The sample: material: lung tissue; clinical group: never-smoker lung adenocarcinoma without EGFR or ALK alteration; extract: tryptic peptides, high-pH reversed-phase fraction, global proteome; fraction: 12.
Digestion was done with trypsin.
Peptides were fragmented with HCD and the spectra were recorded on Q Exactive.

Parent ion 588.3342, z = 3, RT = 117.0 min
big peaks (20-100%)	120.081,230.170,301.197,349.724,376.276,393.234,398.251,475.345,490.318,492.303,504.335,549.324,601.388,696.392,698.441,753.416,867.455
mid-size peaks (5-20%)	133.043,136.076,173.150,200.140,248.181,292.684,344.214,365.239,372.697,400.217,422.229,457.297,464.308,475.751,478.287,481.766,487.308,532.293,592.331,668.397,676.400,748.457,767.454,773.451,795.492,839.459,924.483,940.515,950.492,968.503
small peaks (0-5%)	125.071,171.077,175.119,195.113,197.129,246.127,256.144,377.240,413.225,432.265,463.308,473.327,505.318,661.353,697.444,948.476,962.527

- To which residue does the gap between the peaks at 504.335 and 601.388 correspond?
  The residue mass of proline (P) is 97.053, which matches the gap of 97.053.

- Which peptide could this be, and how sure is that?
  [TMT6plex]-YVGFGNTPPPQK[TMT6plex]
P(correct): 99%
Alternatives: none

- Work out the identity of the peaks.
  376.276 -> y1, 504.335 -> y2, 601.388 -> y3, 301.197 -> y3(2+), 698.441 -> y4, 349.724 -> y4(2+), 795.492 -> y5, 398.251 -> y5(2+), 393.234 -> b1, 492.303 -> b2, 549.324 -> b3, 696.392 -> b4, 753.416 -> b5, 867.455 -> b6, 968.503 -> b7, 487.308 -> y2-NH3, 292.684 -> y3-NH3(2+), 950.492 -> b7-H2O, 365.239 -> a1, 464.308 -> a2, 668.397 -> a4, 839.459 -> a6, 940.515 -> a7, 195.113 -> int PP, 120.081 -> Imm-F, 136.076 -> Imm-Y, 230.170 -> tag ion